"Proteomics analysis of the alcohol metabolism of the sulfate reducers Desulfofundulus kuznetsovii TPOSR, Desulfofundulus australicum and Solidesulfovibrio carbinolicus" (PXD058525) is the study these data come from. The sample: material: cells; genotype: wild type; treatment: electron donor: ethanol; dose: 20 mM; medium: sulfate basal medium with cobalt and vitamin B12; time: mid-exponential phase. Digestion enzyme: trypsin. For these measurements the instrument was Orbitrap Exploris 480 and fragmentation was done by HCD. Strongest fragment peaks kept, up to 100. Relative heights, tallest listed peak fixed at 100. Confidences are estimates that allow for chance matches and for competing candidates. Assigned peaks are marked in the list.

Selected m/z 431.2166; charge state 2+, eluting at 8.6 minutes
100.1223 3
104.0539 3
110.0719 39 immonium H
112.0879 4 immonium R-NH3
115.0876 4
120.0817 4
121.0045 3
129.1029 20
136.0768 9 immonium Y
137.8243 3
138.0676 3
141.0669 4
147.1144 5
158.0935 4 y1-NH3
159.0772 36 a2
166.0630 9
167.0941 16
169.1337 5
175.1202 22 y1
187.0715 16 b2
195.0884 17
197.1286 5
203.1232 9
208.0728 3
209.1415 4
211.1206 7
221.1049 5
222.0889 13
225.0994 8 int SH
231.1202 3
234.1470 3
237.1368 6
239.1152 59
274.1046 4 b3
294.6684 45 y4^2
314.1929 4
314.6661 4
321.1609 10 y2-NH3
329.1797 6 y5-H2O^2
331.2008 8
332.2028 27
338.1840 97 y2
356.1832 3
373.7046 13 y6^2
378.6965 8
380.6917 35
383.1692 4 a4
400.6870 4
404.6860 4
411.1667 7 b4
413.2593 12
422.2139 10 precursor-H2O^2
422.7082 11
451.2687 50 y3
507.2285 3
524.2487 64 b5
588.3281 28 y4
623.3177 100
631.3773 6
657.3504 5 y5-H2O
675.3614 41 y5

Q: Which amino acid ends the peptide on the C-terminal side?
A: It is arginine (R).

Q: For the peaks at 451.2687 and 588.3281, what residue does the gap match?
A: Gap: 137.0594 | Match: histidine (H) | Residue mass: 137.0589

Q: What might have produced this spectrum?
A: DASHLYR, probability 99%

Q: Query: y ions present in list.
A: y1, y2, y3, y4, y5 and y6.

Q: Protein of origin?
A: GTP pyrophosphokinase (C3Y92_03995, A0A4P6HI20, Solidesulfovibrio carbinolicus), residues 697 to 703.